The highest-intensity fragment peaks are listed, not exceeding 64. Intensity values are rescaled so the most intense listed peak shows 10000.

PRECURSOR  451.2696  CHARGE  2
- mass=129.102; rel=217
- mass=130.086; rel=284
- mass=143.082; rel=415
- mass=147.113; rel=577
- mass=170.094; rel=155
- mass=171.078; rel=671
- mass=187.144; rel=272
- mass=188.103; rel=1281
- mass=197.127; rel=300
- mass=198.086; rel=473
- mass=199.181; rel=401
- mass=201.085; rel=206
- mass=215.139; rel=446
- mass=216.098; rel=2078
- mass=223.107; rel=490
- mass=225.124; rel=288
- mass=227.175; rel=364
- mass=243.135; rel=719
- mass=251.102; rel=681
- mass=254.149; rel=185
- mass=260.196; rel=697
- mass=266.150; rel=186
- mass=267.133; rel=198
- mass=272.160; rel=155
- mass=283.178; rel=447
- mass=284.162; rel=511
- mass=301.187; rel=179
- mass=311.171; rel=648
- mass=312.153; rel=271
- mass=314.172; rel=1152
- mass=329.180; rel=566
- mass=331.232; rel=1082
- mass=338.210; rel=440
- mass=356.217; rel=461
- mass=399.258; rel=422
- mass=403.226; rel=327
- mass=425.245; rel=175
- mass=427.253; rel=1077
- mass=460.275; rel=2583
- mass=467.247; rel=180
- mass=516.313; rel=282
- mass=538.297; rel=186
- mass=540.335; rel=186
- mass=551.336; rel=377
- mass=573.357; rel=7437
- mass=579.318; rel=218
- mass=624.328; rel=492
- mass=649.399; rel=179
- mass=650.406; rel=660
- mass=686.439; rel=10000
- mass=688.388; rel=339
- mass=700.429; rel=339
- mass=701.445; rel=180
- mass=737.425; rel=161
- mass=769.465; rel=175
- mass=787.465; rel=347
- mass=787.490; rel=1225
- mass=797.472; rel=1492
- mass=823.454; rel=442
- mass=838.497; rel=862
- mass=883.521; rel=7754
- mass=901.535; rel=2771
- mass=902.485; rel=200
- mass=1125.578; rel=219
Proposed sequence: NTLIEAIK
ID confidence: very strong
Mods: none; Theoretical neutral mass: 900.5280 Da; Error: -3.8 ppm; Intensity explained: 66%; Bond coverage: 7 of 7; Order not shown by the fragments: none
Explained peaks:
- mass=129.102; rel=217; annotation=y1-18
- mass=130.086; rel=284; annotation=y1-17
- mass=143.082; rel=415; annotation=n/a
- mass=147.113; rel=577; annotation=y1
- mass=170.094; rel=155; annotation=n/a
- mass=171.078; rel=671; annotation=n/a
- mass=187.144; rel=272; annotation=internal TL-28
- mass=188.103; rel=1281; annotation=a2
- mass=197.127; rel=300; annotation=internal TL-18
- mass=198.086; rel=473; annotation=b2-18
- mass=199.181; rel=401; annotation=internal LI-28
- mass=201.085; rel=206; annotation=internal EA
- mass=215.139; rel=446; annotation=internal TL
- mass=216.098; rel=2078; annotation=b2
- mass=223.107; rel=490; annotation=n/a
- mass=225.124; rel=288; annotation=internal IE-18
- mass=227.175; rel=364; annotation=internal LI
- mass=243.135; rel=719; annotation=internal IE
- mass=251.102; rel=681; annotation=n/a
- mass=254.149; rel=185; annotation=n/a
- mass=260.196; rel=697; annotation=y2
- mass=266.150; rel=186; annotation=n/a
- mass=267.133; rel=198; annotation=n/a
- mass=272.160; rel=155; annotation=n/a
- mass=283.178; rel=447; annotation=n/a
- mass=284.162; rel=511; annotation=n/a
- mass=301.187; rel=179; annotation=a3
- mass=311.171; rel=648; annotation=b3-18
- mass=312.153; rel=271; annotation=b3-17
- mass=314.172; rel=1152; annotation=internal IEA
- mass=329.180; rel=566; annotation=b3
- mass=331.232; rel=1082; annotation=y3
- mass=338.210; rel=440; annotation=n/a
- mass=356.217; rel=461; annotation=internal LIE
- mass=399.258; rel=422; annotation=n/a
- mass=403.226; rel=327; annotation=n/a
- mass=425.245; rel=175; annotation=b4-17
- mass=427.253; rel=1077; annotation=internal LIEA
- mass=460.275; rel=2583; annotation=y4
- mass=467.247; rel=180; annotation=n/a
- mass=516.313; rel=282; annotation=n/a
- mass=538.297; rel=186; annotation=n/a
- mass=540.335; rel=186; annotation=n/a
- mass=551.336; rel=377; annotation=n/a
- mass=573.357; rel=7437; annotation=y5
- mass=579.318; rel=218; annotation=n/a
- mass=624.328; rel=492; annotation=b6-18
- mass=649.399; rel=179; annotation=n/a
- mass=650.406; rel=660; annotation=n/a
- mass=686.439; rel=10000; annotation=y6
- mass=688.388; rel=339; annotation=n/a
- mass=700.429; rel=339; annotation=n/a
- mass=701.445; rel=180; annotation=n/a
- mass=737.425; rel=161; annotation=b7-18
- mass=769.465; rel=175; annotation=n/a
- mass=787.465; rel=347; annotation=n/a
- mass=787.490; rel=1225; annotation=y7
- mass=797.472; rel=1492; annotation=n/a
- mass=823.454; rel=442; annotation=n/a
- mass=838.497; rel=862; annotation=n/a
- mass=883.521; rel=7754; annotation=n/a
- mass=901.535; rel=2771; annotation=precursor
- mass=902.485; rel=200; annotation=n/a
- mass=1125.578; rel=219; annotation=n/a

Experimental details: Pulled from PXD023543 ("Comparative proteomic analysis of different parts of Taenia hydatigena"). Sample: Taenia hydatigena. The proteins underwent trypsin digestion. What were the spectra measured on? TripleTOF 5600.